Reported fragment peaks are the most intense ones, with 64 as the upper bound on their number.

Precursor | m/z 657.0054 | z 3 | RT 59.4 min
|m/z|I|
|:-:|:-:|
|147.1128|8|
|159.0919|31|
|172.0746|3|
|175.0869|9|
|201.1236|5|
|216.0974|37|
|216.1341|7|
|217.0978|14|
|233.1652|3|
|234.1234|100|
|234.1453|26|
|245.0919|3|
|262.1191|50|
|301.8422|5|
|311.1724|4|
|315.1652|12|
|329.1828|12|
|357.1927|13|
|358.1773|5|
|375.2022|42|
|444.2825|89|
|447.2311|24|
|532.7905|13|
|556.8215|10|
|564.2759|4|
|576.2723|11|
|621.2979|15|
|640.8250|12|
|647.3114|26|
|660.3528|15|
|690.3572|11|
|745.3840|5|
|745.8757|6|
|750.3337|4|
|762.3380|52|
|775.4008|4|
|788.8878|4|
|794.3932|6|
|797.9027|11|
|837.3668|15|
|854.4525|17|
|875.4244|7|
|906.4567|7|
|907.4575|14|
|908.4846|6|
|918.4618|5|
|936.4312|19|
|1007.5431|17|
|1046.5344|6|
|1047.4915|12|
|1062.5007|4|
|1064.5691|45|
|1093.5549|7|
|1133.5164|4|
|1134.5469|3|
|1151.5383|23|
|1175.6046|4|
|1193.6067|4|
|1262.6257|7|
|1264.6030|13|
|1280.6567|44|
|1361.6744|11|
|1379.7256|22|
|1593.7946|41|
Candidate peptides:
#1 NFLSQVSEGPLHTDPLSK | firm, 99%
Mods: none
Elemental formula: C87H137N23O29
Calculated mass: 1967.9953 Da
Error: -0.4 ppm
Intensity explained: 64%
Bonds covered: 11 of 17
Source protein: DUF1760-domain-containing protein (SMACR_06706, A0A8S8ZS71)
Residues: 299-316
Taxon: Sordaria macrospora
Precursor neutral mass: 1967.994 Da
Assignments: y1 = 147.1128, int. LS = 201.1236, int. SQ = 216.0974, y2-H2O = 216.1341, a2 = 234.1234, y2 = 234.1453, b2-NH3 = 245.0919, b2 = 262.1191, int. LSQ-H2O = 311.1724, int. SQV = 315.1652, int. LSQ = 329.1828, b3-H2O = 357.1927, b3-NH3 = 358.1773, b3 = 375.2022, y4 = 444.2825, y8-NH3²⁺ = 447.2311, y10²⁺ = 532.7905, int. PLHTD = 564.2759, y12²⁺ = 640.8250, y6 = 660.3528, y13²⁺ = 690.3572, y14-H2O²⁺ = 745.3840, y14-NH3²⁺ = 745.8757, y15-H2O²⁺ = 788.8878, y15²⁺ = 797.9027, y16²⁺ = 854.4525, y9 = 1007.5431, y10 = 1064.5691, y11-H2O = 1175.6046, y11 = 1193.6067, y12-H2O = 1262.6257, y12 = 1280.6567, y13 = 1379.7256

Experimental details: The sample derives from Sordaria macrospora. Sample conditions: strain: R19027 (wild type); genotype: wild type; genome: PRJNA391581; material: mycelium; time: 7 days; medium: BMM liquid medium; method: trypsin digestion, pH 8. Proteins were digested with trypsin.